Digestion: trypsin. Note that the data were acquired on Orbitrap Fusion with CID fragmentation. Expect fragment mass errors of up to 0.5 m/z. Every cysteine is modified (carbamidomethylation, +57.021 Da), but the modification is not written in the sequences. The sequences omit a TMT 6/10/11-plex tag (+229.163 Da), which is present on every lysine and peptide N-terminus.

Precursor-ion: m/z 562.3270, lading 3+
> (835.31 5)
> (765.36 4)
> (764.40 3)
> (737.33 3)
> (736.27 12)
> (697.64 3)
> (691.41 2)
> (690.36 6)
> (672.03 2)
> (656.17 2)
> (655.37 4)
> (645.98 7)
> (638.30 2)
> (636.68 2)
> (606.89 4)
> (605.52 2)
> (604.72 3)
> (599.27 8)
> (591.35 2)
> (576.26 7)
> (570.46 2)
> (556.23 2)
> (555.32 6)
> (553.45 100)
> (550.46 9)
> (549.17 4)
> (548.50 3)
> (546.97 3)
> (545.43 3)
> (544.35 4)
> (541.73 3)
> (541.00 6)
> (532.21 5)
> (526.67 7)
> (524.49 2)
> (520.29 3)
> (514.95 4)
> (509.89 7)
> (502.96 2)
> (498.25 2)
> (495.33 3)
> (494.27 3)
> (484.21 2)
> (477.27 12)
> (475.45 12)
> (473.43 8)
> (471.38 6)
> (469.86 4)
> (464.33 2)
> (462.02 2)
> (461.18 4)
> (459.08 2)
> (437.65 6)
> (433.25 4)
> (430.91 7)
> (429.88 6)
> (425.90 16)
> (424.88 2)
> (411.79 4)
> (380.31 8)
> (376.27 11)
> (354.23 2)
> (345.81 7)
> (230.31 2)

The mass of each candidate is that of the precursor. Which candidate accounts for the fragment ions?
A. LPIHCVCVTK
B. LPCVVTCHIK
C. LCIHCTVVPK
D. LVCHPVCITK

The answer is LPIHCVCVTK, option A.

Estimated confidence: confident
Peak identities: 376.27: y1 | 477.27: y2 | 576.26: y3 | 736.27: y4 | 835.31: y5 | 553.45: b3 | 690.36: b4 | 425.90: b5 2+ | 475.45: b6 2+ | 691.41: b4 isotope | 737.33: y4 isotope